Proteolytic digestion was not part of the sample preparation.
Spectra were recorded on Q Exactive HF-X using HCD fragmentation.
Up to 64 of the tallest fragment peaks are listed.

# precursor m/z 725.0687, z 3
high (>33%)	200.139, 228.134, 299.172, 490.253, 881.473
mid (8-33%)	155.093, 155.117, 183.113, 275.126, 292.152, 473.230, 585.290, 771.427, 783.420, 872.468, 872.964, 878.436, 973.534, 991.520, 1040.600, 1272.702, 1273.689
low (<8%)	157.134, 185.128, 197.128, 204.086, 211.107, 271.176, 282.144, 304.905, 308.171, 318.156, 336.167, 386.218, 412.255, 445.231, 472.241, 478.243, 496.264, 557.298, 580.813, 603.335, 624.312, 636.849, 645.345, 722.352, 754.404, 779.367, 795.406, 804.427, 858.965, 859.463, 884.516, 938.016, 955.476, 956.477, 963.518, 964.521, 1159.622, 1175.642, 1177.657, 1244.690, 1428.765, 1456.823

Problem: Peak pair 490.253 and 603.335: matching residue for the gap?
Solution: Measured gap 113.082 versus residue mass 113.084: a match to leucine or isoleucine (L/I).

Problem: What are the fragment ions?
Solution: 155.093 [y1 +H-[Amidated]], 292.152 [y2 +H], 490.253 [y4 +PT], 603.335 [y5 +I], 771.427 [y7 +PA], 386.218 [y7^2], 884.516 [y8 +L], 1040.600 [y10 +GV], 1177.657 [y11 +H], 1428.765 [y14 +GGH], 783.420 [y15^2 +H], 881.473 [y17^2 +PV], 938.016 [y18^2 +I], 973.534 [y19^2 +A], 228.134 [b2 +NI], 299.172 [b3 +A], 412.255 [b4 +I], 645.345 [b13^2], 472.241 [y4-18], 872.468 [y17-18^2], 964.521 [y19-18^2], 211.107 [b2-17], 282.144 [b3-17], 200.139 [a2], 271.176 [a3], 157.134 [int(IA-28)], 185.128 [int(IA)], 197.128 [int(PV)], 275.126 [int(HH)], 318.156 [int(PTH-18)], 336.167 [int(PTH)], 585.290 [int(PVHGGH)], 872.964 [y17-18^2 13C]

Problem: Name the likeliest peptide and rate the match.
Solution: NIAIPVHGGHHGVLPAIPTHH-[Amidated] (prob. 0.99)

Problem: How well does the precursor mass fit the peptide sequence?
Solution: Expected m/z 725.0678; deviation +1.2 ppm.

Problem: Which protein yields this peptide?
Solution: Uncharacterized protein (HERILL_LOCUS4053, A0A7R8UJ14), residues 82 to 102.

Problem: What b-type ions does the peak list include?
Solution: b2, b3, b4 and b13.

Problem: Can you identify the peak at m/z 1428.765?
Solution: m/z 1428.765 is identified as y14, representing the last 14 residues (GGHHGVLPAIPTHH), charge 1+.